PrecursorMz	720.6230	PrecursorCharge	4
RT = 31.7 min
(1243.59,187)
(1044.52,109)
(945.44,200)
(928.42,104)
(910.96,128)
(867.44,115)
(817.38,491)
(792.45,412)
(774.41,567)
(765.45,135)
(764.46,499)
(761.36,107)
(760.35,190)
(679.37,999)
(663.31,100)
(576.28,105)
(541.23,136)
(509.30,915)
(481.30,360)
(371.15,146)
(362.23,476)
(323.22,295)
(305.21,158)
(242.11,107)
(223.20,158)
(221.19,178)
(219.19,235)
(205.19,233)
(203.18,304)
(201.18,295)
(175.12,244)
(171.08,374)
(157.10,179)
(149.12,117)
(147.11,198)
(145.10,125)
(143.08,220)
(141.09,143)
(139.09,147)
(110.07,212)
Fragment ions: y1 +R at 175.12, y6 at 576.28, y7 +S at 663.31, y8 +P at 760.35, y9 +G at 817.38, y10 +Q at 945.44, y13++ +P(ox)GK(itraq8) at 774.41, y15++ +GE at 867.44, y16++ +S at 910.96, y19++ +P(ox)GP at 1044.52, b1 +(itraq8)-G at 362.23, b2 +F at 509.30, b4 +P(ox)G at 679.37, b5 +L at 792.45, y10-NH3 at 928.42, a2 at 481.30, a5 at 764.46, int(P(ox)G-CO) at 143.08, int(P(ox)G) at 171.08, int(GPS) at 242.11, int(PSGE) at 371.15, int(P(ox)GPSGE) at 541.23
Best candidate: (itraq8)-GFP(ox)GLP(ox)GPSGEP(ox)GK(itraq8)QGPSGASGER
Chance of being right: 70%

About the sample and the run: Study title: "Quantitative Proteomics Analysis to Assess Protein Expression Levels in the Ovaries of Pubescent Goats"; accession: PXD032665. Origin (species): Capra hircus. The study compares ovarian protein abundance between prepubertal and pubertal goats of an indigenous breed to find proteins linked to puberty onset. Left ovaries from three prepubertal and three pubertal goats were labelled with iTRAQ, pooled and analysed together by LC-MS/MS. Experimental condition: strain: Anhui white goat; material: ovary; itraq mix: prepubertal and pubertal ovaries. The digestion used trypsin. The mass spectrometer used for acquisition was Q Exactive HF.